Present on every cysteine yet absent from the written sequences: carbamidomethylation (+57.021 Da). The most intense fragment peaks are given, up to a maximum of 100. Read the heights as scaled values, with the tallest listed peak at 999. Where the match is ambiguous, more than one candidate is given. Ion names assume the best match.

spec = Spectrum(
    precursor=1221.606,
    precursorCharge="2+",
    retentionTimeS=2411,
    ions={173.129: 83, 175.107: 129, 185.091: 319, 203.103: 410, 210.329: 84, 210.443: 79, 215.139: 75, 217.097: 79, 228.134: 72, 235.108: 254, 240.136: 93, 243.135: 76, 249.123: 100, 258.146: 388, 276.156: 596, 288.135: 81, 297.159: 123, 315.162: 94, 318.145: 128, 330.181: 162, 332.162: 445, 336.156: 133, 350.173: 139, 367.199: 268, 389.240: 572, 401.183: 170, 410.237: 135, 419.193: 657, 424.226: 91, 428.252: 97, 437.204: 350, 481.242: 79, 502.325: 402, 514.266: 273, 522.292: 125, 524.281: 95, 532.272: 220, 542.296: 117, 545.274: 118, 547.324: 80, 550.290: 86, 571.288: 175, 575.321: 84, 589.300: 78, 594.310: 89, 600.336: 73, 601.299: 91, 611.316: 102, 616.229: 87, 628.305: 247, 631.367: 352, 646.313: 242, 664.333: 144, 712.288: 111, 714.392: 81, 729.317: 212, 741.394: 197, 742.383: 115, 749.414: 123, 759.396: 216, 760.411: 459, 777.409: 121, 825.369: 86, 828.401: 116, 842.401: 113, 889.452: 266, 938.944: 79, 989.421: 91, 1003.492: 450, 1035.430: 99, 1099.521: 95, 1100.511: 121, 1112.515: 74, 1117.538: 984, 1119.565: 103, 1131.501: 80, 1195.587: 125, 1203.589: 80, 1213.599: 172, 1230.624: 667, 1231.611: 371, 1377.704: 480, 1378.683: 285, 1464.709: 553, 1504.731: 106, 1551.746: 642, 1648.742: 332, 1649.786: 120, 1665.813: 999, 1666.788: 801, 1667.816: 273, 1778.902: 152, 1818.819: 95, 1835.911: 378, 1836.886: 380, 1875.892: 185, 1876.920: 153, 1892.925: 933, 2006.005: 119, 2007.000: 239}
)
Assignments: 276.156 y2; 389.240 y3; 502.325 y4; 631.367 y5; 760.411 y6; 889.452 y7; 1003.492 y8; 1117.538 y9; 1230.624 y10; 1377.704 y11; 1464.709 y12; 1551.746 y13; 1665.813 y14; 1778.902 y15; 1835.911 y16; 1892.925 y17; 2006.005 y18; 203.103 b2; 350.173 b3; 437.204 b4; 550.290 b5; 664.333 b7; 777.409 b8; 258.146 y2-H2O; 1099.521 y9-H2O; 1100.511 y9-NH3; 1213.599 y10-NH3; 1875.892 y17-NH3; 185.091 b2-H2O; 332.162 b3-H2O; 419.193 b4-H2O; 532.272 b5-H2O; 589.300 b6-H2O; 646.313 b7-H2O; 759.396 b8-H2O; 175.107 a2; 522.292 a5; 215.139 int. EL-CO; 217.097 int. FS-H2O; 228.134 int. LN; 235.108 int. FS; 243.135 int. EL; 249.123 int. TF; 318.145 int. TFS-H2O; 336.156 int. TFS; 2007.000 y18 M+1
Interpretation: TTFSLGGLNSSFINNEEELIEK
Confidence in the match: 0.99
Molecular formula: C107H168N26O39
Monoisotopic mass: 2441.1962 Da
Share of listed intensity explained: 65%
Backbone bonds with an ion: 19 of 21

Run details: Experimental condition: organism: Plasmodium falciparum; strain: NF54; extract: streptavidin pull-down of biotinylated proteins; method: nanoLC-MS/MS Orbitrap Exploris 480 DDA positive mode. The peptides result from digestion with trypsin. Fragmentation by HCD.